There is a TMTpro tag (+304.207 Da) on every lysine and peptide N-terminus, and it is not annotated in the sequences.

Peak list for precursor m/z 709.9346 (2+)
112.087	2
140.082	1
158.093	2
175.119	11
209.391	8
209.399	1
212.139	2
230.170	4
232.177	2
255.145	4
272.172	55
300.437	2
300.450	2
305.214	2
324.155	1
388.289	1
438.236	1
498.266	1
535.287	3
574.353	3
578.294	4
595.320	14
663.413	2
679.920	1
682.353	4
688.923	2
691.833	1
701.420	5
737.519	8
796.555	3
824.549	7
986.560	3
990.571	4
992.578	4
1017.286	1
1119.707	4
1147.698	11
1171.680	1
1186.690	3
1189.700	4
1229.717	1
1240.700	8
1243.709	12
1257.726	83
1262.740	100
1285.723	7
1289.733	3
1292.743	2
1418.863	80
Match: KSPPEPR
Assignment confidence: 95%
Could also be: none found
Elemental formula: C51[13C]14H109N13[15N]4O17 | Calculated monoisotopic mass: 1417.8538 Da | Mass error: +0.6 ppm | Intensity explained: 45% | Bonds covered: 5 of 6 | Neutral mass: 1417.855 Da | Order not fixed by the main ion series: P4-E5
Matched peaks:
112.087,R-17 immonium
158.093,y1-17
175.119,y1
255.145,y2-17
272.172,y2
305.214,cleaved tag
324.155,int. PPE
498.266,y4
574.353,b5^2
578.294,y5-17
595.320,y5
682.353,y6
701.420,precursor-17^2
737.519,b1
796.555,a2
824.549,b2
1119.707,a5
1147.698,b5
1418.863,precursor

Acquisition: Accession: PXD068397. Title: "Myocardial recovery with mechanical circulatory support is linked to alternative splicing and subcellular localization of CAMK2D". Taxonomy: Homo sapiens. Enzymatic digestion was performed using trypsin. Which instrument? Q Exactive HF-X. These are deconvoluted peaks, so an ion of higher charge, the precursor included, can appear at its 1+ m/z.